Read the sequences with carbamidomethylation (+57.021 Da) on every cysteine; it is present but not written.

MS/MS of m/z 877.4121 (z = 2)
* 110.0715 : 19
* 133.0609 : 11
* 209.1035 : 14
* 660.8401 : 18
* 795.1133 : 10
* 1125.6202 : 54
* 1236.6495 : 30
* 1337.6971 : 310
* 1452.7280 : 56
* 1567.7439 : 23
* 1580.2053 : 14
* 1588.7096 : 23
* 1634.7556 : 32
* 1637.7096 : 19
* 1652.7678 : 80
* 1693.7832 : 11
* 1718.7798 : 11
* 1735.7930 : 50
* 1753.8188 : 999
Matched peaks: 660.8401 (y11-NH3 2+), 1125.6202 (y9), 1337.6971 (y11), 1452.7280 (y12), 1567.7439 (y13), 1634.7556 (b14), 1753.8188 (prec)
Assignment: GEDDPDRSMKLSFRT
P(correct): 90%
Mods: none | Molecular formula: C72H116N22O27S | Precursor mass error: -0.3 ppm | Share of listed intensity explained: 84% | Backbone bonds with an ion: 5 of 14 | Neutral mass: 1752.810 Da | Residues whose order the peaks leave open: G1-E2, P5-D6, R7-R14

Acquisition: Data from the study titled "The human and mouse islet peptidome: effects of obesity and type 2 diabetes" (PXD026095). The study's record names Homo sapiens and Mus musculus. Digestion protocol: none (no protease). The experiment used Q Exactive as its mass spectrometer.